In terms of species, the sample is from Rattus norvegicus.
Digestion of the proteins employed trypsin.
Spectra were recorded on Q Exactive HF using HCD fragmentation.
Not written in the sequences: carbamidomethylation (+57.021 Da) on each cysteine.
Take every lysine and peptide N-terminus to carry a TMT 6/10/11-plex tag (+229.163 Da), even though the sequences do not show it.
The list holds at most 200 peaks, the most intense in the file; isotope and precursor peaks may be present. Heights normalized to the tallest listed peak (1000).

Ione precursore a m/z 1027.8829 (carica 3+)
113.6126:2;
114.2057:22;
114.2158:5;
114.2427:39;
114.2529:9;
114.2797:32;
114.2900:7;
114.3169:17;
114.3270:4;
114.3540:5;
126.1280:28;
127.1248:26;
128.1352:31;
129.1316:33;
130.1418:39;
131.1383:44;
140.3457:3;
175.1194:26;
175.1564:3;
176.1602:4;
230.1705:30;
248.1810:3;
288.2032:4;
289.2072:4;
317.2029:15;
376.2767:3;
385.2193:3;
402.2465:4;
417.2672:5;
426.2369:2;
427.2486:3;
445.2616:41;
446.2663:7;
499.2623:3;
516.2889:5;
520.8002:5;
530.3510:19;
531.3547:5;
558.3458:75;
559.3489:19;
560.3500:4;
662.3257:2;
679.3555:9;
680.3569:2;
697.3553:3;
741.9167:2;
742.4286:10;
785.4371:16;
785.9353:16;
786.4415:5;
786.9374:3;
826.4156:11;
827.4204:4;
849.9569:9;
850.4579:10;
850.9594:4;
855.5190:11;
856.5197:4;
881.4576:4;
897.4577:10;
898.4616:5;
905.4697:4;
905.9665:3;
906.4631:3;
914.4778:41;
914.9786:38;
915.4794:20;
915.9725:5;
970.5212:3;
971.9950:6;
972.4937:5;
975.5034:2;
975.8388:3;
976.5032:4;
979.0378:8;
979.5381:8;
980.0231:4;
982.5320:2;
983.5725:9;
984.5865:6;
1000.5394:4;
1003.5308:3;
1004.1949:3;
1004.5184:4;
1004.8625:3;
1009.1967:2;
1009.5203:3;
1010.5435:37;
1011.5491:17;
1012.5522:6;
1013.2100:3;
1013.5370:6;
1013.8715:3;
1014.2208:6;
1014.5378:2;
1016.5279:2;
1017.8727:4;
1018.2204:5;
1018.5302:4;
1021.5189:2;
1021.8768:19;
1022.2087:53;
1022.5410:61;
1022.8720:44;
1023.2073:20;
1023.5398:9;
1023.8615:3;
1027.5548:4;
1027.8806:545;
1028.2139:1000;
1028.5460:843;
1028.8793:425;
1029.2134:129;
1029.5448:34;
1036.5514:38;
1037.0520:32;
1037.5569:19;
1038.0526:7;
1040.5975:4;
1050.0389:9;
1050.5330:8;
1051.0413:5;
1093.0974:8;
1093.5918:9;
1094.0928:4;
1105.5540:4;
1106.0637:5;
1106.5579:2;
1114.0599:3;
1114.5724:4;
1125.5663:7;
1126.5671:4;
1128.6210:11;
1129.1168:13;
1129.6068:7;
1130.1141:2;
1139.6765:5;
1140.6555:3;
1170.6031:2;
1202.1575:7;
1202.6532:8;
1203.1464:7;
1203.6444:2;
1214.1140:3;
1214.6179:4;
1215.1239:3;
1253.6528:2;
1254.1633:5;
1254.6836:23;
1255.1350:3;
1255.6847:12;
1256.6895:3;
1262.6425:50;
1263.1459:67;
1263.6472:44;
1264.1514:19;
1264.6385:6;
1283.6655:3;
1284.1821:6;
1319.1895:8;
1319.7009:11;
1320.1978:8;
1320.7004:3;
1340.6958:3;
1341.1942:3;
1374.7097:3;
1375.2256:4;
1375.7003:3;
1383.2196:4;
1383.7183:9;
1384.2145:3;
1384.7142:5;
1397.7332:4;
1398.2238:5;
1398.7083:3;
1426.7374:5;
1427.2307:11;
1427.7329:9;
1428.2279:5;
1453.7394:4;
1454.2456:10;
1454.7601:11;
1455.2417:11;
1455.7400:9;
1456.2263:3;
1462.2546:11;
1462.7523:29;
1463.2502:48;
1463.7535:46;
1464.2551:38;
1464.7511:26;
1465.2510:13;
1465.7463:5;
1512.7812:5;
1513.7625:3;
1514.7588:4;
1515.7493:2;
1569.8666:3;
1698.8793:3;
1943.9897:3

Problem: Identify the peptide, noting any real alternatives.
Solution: SQLPSLQGVDEESKDLAFYNNIR (confidence 99%)

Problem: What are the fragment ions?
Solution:
precursor^3 M+1 1028.21
precursor^3 M+2 1028.55
precursor^3 1027.88
precursor^3 M+3 1028.88
b3 558.35
y20^2 M+1 1263.15
precursor-NH3^3 M+1 1022.54
precursor-NH3^3 1022.21
y20^2 1262.64
reporter 131.14
precursor-NH3^3 M+2 1022.87
y20^2 M+2 1263.65
b2 445.26
y13^2 914.48
reporter 130.14
y13^2 M+1 914.98
b15^2 1036.55
y8 1010.54
reporter 129.13
b15^2 M+1 1037.05
reporter 128.14
whole tag 230.17
reporter 126.13
reporter 127.12
y1 175.12
b10 1254.68
precursor-NH3^3 M+3 1023.21
y13^2 M+2 915.48
a3 530.35
precursor-H2O^3 1021.88
b3 M+1 559.35
y20^2 M+3 1264.15
b15^2 M+2 1037.56
y8 M+1 1011.55
y11^2 M+1 785.94
y11^2 785.44
b1 317.20
b17^2 M+1 1129.12
b10 M+1 1255.68
b17^2 1128.62
y6 826.42
y21^2 M+1 1319.70
b6 855.52
b22^2 1454.25
y12^2 M+1 850.46
y7 897.46
b5 742.43
b7 983.57
y5 679.36
b11 1383.72
y16^2 1050.04
b16^2 M+1 1093.59
y12^2 849.96
b18^2 M+1 1202.65
b16^2 1093.10
y16^2 M+1 1050.53
b14^2 M+1 979.54
y21^2 1319.19
y21^2 M+2 1320.20
b14^2 979.04
b15^2 M+3 1038.05
y9 1125.57
b18^2 M+2 1203.15
b2 M+1 446.27
b18^2 1202.16
y8 M+2 1012.55
y14^2 972.00
y14^2 M+1 972.49
y20-H2O^2 M+1 1254.16
y16^2 M+2 1051.04
a2 417.27
b21^2 M+1 1398.22
b11 M+1 1384.71
y17-NH3^2 M+1 1106.06
b9 1139.68
a3 M+1 531.35
b12 1512.78
y4 516.29
y11^2 M+2 786.44
y7 M+1 898.46
b8 1040.60
y9 M+1 1126.57
y2 288.20
b16^2 M+2 1094.09
y12^2 M+2 850.96
y17-NH3^2 1105.55
y13-H2O^2 905.47
b21^2 1397.73
b6 M+1 856.52
b3 M+2 560.35
y22^2 1383.22
y3 402.25
y19^2 M+1 1214.62
y6 M+1 827.42
y4-NH3 499.26
y3-NH3 385.22
b10 M+2 1256.69
y17^2 1114.06
y21^2 M+3 1320.70
y19^2 M+2 1215.12
y13-H2O^2 M+1 905.97
b2-H2O 427.25
y11 1569.87
b14-NH3^2 970.52
b19^2 1283.67
b20^2 1340.70
y19^2 1214.11
y22-NH3^2 1374.71
y13-H2O^2 M+2 906.46
y12 1698.88
b20^2 M+1 1341.19
y11^2 M+3 786.94
y20-H2O^2 1253.65
y17-NH3^2 M+2 1106.56
y10^2 741.92
y5 M+1 680.36
internal-QLPS 426.24
y18^2 1170.60
y5-NH3 662.33
b18^2 M+3 1203.64
y15^2 1021.52

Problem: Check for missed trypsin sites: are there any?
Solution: After K14; 1 in total.

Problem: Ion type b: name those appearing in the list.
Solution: b1, b2, b3, b5, b6, b7, b8, b9, b10, b11, b12, b14, b15, b16, b17, b18, b19, b20, b21 and b22.

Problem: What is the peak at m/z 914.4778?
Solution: Peak m/z 914.4778 -> y13^2: the last 13 residues (EESKDLAFYNNIR), charge 2+.